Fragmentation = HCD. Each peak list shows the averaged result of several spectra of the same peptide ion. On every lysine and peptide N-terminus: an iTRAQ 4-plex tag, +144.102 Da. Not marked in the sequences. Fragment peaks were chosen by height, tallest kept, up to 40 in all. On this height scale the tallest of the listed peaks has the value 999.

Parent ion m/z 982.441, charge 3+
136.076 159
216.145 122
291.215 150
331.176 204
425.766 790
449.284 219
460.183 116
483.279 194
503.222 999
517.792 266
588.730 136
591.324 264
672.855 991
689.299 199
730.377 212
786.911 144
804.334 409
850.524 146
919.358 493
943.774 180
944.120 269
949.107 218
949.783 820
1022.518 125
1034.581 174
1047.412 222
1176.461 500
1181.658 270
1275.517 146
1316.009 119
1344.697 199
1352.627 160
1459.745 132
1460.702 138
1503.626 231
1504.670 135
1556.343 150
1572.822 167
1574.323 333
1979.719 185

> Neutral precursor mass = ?
First m/z − 1.00728, then × 3: 2944.301 Da.

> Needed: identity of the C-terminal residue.
Lysine (K)

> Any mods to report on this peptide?
Affirmative: phosphorylation on S15.

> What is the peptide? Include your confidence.
1. ADGDWDDQEVLDYFS[Phospho]DKESAK: 99%

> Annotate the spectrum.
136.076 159 Y immonium
216.145 122 b(1)
291.215 150 y(1)
331.176 204 b(2)
425.766 790 y(5)++
449.284 219 y(3)
460.183 116 unknown
483.279 194 y(6)++
503.222 999 b(4)
517.792 266 y(7)-H3PO4++
588.730 136 unknown
591.324 264 y(8)-H3PO4++
672.855 991 y(9)-H3PO4++
689.299 199 b(5)
730.377 212 y(10)-H3PO4++
786.911 144 y(11)-H3PO4++
804.334 409 b(6)
850.524 146 y(5)
919.358 493 b(7)
943.774 180 unknown
944.120 269 unknown
949.107 218 unknown
949.783 820 precursor-H3PO4+++
1022.518 125 y(15)-H3PO4++
1034.581 174 y(7)-H3PO4
1047.412 222 b(8)
1176.461 500 b(9)
1181.658 270 y(8)-H3PO4
1275.517 146 b(10)
1316.009 119 unknown
1344.697 199 y(9)-H3PO4
1352.627 160 unknown
1459.745 132 y(10)-H3PO4
1460.702 138 unknown
1503.626 231 b(12)
1504.670 135 unknown
1556.343 150 unknown
1572.822 167 y(11)-H3PO4
1574.323 333 unknown
1979.719 185 unknown